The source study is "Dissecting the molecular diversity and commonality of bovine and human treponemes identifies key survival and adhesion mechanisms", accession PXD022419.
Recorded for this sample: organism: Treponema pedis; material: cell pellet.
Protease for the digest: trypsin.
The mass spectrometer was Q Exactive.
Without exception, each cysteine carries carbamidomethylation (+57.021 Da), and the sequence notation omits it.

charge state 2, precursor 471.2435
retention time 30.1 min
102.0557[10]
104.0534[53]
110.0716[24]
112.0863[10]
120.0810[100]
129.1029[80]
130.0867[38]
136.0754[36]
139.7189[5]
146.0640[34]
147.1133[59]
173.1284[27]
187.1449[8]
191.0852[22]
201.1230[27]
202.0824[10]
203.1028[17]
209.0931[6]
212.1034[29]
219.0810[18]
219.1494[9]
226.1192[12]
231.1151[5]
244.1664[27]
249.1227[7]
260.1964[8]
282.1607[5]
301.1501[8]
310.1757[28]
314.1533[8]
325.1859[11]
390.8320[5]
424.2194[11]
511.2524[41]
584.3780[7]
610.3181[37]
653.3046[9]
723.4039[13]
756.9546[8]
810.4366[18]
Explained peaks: 147.1133 is y1 +K; 310.1757 is y2 +Y; 424.2194 is y3 +N; 511.2524 is y4 +S; 610.3181 is y5 +V; 723.4039 is y6 +I; 810.4366 is y7 +S; 219.0810 is b2 +MS; 129.1029 is y1-18; 130.0867 is y1-17; 314.1533 is b3-18; 191.0852 is a2; 173.1284 is SI-28 internal; 201.1230 is SI internal; 202.0824 is SN internal; 301.1501 is VSN internal; 104.0534 is imm(M); 136.0754 is imm(Y)
Interpretation: MSIVSNYK
Assignment confidence: firm, 99%
PTMs: none | Theoretical neutral mass: 940.4688 Da | Cleavages seen: 7 of 7 | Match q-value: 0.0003